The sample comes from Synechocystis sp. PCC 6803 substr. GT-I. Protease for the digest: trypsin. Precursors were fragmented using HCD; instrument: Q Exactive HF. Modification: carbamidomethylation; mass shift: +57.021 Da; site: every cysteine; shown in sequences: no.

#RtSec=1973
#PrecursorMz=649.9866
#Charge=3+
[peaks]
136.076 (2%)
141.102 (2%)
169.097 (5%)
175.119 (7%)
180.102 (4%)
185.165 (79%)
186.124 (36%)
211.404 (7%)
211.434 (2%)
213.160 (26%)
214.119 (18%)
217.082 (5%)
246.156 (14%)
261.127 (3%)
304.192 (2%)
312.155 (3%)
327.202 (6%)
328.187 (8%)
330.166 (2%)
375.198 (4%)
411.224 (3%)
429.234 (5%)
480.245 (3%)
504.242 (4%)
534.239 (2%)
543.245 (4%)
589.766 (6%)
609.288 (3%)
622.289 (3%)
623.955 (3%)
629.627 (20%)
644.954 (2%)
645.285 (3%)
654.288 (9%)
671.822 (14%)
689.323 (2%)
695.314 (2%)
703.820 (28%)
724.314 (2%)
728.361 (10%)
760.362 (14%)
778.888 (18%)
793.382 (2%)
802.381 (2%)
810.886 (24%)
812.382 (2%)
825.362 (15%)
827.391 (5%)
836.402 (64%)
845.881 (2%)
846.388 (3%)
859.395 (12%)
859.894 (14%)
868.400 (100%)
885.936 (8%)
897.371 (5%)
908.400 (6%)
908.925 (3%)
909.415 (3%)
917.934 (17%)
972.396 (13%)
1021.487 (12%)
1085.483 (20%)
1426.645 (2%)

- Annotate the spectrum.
  * 868.400 = y15²⁺
* 185.165 = a2
* 836.402 = y15-CH4SO²⁺
* 703.820 = y12²⁺
* 213.160 = b2
* 810.886 = y14²⁺
* 778.888 = y14-CH4SO²⁺
* 917.934 = y16²⁺
* 859.894 = y15-NH3²⁺
* 671.822 = y12-CH4SO²⁺
* 760.362 = y13²⁺
* 246.156 = y2
* 859.395 = y15-H2O²⁺
* 728.361 = y13-CH4SO²⁺
* 654.288 = y11²⁺
* 328.187 = b3
* 885.936 = y16-CH4SO²⁺
* 175.119 = y1
* 589.766 = y10²⁺
* 217.082 = int. DT
* 429.234 = b4
* 375.198 = y3
* 504.242 = y4
* 908.925 = y16-H2O²⁺
* 312.155 = int. DTL-H2O
* 909.415 = y16-NH3²⁺
* 411.224 = b4-H2O
* 645.285 = y11-H2O²⁺
* 622.289 = y11-CH4SO²⁺
* 330.166 = int. DTL
* 695.314 = y12-NH3²⁺
* 689.323 = y6

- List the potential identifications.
  LVDTLVERGEM[Oxidation]NAEEAR - near certain

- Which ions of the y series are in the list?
  y1, y2, y3, y4, y6, y10, y11, y12, y13, y14, y15 and y16.

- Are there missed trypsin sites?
  Total missed: 1 (after R8).

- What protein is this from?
  Slr0455 protein (slr0455, P74694), residues 49 to 65.

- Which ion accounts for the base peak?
  You are looking at y15²⁺ at m/z 868.400, which corresponds to the last 15 residues (DTLVERGEMNAEEAR), charge 2+.